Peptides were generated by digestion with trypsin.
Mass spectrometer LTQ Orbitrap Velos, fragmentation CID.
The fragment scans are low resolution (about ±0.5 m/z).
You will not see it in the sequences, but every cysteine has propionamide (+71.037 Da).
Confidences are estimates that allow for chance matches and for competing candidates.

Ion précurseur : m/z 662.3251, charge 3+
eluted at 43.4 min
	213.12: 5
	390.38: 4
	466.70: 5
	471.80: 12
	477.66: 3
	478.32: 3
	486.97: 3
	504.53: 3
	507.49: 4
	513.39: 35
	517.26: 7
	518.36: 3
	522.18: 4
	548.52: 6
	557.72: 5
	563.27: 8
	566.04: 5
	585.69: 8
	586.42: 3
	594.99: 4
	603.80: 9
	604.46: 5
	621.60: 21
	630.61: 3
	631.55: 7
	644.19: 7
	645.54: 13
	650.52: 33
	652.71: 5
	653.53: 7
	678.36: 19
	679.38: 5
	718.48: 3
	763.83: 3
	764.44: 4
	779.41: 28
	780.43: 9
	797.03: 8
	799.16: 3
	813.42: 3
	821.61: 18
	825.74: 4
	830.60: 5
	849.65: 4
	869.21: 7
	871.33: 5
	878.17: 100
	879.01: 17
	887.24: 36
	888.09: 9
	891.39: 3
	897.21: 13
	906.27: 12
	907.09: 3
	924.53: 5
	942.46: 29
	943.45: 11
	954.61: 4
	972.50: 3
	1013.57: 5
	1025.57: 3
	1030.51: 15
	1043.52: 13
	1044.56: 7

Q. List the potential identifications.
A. VIIDNTSGATAYTDCTIR [0.99]

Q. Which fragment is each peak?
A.
b2 213.12
y7^2 471.80
b11-18^2 513.39
y9^2 557.72
y4 563.27
b12^2 603.80
y11^2 621.60
b13-18^2 645.54
y5 678.36
y5 isotope 679.38
y6 779.41
y6 isotope 780.43
y15-18^2 821.61
y15^2 830.60
y16-18^2 878.17
y16^2 887.24
b17-18^2 897.21
b17^2 906.27
y7-18 924.53
y7 942.46
b10 972.50
y8 1013.57
b11-18 1025.57
b11 1043.52
b11 isotope 1044.56

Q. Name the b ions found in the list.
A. b2, b10, b11, b12 and b17.